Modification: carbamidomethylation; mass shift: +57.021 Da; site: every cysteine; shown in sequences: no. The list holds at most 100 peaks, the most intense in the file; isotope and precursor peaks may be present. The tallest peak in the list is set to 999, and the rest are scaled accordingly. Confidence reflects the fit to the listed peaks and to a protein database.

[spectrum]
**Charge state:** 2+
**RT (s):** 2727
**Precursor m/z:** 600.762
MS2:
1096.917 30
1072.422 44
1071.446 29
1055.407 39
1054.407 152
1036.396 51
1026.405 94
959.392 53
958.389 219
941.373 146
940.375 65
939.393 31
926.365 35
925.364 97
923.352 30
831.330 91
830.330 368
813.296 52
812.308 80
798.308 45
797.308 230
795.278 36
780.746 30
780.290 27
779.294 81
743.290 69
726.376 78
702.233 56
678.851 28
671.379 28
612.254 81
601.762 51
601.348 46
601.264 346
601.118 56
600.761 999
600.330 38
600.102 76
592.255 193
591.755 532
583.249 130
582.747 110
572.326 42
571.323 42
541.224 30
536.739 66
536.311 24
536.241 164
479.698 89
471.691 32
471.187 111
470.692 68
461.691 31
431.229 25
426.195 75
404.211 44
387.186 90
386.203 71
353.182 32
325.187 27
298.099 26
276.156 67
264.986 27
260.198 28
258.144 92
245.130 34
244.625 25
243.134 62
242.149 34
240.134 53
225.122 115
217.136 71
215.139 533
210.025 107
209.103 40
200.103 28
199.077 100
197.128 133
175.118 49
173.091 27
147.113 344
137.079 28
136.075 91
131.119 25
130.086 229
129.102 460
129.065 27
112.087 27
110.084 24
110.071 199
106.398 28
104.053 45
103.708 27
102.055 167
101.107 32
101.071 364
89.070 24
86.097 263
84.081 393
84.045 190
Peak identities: y1 +K at 147.113, y2 +E at 276.156, y3 +Q at 404.211, y4 +D[Cation:Na] at 541.224, y5 +A at 612.254, y6 +M at 743.290, y7 +S at 830.330, y8 +Q at 958.389, y8(2+) at 479.698, y9(2+) +L at 536.241, b2 +EL at 243.134, b7 at 797.308, b8 +Q at 925.364, b9 +E at 1054.407, y1-H2O at 129.102, y1-NH3 at 130.086, y2-H2O at 258.144, y3-H2O at 386.203, y3-NH3 at 387.186, y7-H2O at 812.308, y7-NH3 at 813.296, y8-H2O at 940.375, y8-NH3 at 941.373, y8-H2O(2+) at 470.692, y8-NH3(2+) at 471.187, b2-H2O at 225.122, b3-H2O at 353.182, b7-H2O at 779.294, b9-H2O at 1036.396, a1 at 102.055, a2 at 215.139, precursor-H2O(2+) at 591.755, precursor(2+) at 600.761, int. LQ at 242.149, imm(E-H2O) at 84.045, imm(K-NH3) at 84.081, imm(L/I) at 86.097, imm(Q) at 101.071, imm(K) at 101.107, imm(M) at 104.053, y8-NH3(2+) iso1 at 471.691, y9(2+) iso1 at 536.739, precursor-H2O(2+) iso1 at 592.255, precursor(2+) iso1 at 601.264, precursor(2+) iso2 at 601.762, b7 iso1 at 798.308, y7 iso1 at 831.330, b8 iso1 at 926.365, y8 iso1 at 959.392, b9 iso1 at 1055.407
Best hit: ELQSMADQEK with a sodium ion in place of a proton (+21.982 Da); the site is not settled (0.90)
Taxon: Mus musculus | Precursor neutral mass: 1199.509 Da

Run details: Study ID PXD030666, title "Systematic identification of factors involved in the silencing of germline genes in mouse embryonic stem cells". The sample analysed here came from Mus musculus. Recorded for this sample: material: embryonic stem cells; genotype: Usp7 knockout; treatment: anti-USP7 immunoprecipitation; extract: USP7 immunoprecipitate. Digestion of the proteins employed trypsin. The data come from Q Exactive Plus.